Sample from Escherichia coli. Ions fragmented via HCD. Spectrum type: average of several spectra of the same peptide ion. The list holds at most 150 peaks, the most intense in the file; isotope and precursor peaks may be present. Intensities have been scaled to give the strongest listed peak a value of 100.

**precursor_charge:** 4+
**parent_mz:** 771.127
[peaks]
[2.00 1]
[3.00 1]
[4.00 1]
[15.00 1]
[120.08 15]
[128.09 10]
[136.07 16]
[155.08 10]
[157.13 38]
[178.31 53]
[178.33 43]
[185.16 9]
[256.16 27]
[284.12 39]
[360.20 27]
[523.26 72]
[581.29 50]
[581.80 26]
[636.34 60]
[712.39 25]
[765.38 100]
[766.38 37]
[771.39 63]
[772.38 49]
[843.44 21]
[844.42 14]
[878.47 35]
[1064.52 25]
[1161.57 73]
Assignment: AIAAGASAVMVGSM(ox)LAGTEESPGEIELYQGR [80%] / AIAAGASAVM(ox)VGSMLAGTEESPGEIELYQGR [10%]
The peaks do not settle the modification site.
Peak identities (best match): 360.20 = y_3, 523.26 = y_4, 636.34 = y_5, 765.38 = y_6, 878.47 = y_7, 1064.52 = y_9, 1161.57 = y_10, 581.29 = y_10^2, 256.16 = b_3, 712.39 = b_9, 843.44 = b_10, 157.13 = a_2, 155.08 = internal PG, 284.12 = internal PGE, 136.07 = imm Y, 581.80 = y_10^2 isotope, 766.38 = y_6 isotope